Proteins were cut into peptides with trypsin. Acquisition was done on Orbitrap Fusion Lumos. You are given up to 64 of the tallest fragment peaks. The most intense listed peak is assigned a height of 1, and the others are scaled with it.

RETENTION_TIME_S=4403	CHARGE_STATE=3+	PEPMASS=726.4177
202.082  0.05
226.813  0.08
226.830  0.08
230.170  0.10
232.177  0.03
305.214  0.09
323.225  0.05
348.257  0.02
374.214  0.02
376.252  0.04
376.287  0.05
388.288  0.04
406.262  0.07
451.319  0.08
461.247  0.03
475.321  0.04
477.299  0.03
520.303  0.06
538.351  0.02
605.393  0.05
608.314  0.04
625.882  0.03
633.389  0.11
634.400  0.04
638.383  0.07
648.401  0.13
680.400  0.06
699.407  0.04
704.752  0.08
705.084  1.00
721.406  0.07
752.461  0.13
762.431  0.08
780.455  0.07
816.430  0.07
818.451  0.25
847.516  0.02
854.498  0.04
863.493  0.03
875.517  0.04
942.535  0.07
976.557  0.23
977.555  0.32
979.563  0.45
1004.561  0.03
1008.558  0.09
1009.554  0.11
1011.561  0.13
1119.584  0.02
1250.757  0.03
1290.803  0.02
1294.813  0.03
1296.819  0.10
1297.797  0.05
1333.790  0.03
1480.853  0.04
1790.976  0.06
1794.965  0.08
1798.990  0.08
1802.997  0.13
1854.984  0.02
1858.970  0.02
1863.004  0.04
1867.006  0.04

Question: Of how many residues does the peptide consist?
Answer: 13 residues in total.

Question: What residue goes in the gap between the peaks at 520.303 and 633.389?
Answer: Here the gap is 113.086, a match for leucine or isoleucine (L/I) with its residue mass of 113.084.

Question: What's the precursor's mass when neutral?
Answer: 2176.231 Da = 3 × (m/z − 1.00728).

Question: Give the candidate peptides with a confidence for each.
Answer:
* (tmtpro)-TNLFM(ox)K(tmtpro)PIFSQAR	0.99

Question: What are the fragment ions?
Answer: precursor-CH4SO+++ = 705.084; y7 = 818.451; a4 = 752.461; b3 = 633.389; tag ion = 305.214; y6 = 721.406; b4 = 780.455; b1 = 406.262; b6++ = 680.400; b2 = 520.303; a3 = 605.393; y5 = 608.314; y9++ = 699.407; y10-CH4SO = 1480.853; y8++ = 625.882; y4 = 461.247; y8 = 1250.757; y9-CH4SO = 1333.790; b5-CH4SO = 863.493; y3 = 374.214

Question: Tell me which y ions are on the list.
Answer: y3, y4, y5, y6, y7, y8 and y9.